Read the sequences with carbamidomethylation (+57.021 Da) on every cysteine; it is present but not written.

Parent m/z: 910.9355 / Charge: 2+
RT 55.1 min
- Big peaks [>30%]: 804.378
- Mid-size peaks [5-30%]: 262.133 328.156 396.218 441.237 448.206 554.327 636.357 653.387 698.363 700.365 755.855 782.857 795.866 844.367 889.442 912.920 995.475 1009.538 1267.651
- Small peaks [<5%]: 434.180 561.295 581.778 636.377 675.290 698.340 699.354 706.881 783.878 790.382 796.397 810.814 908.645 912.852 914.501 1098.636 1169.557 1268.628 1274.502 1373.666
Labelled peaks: no assignments
Candidate: none found
Neutral mass: 1819.856 Da

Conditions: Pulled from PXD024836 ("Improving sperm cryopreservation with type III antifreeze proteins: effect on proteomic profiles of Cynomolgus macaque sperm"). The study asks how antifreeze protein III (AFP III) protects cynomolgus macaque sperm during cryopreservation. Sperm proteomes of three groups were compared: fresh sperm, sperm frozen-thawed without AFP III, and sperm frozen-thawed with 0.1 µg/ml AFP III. Sample conditions: organism: Macaca fascicularis; material: sperm. Cleaved with trypsin. Data acquired on timsTOF Pro.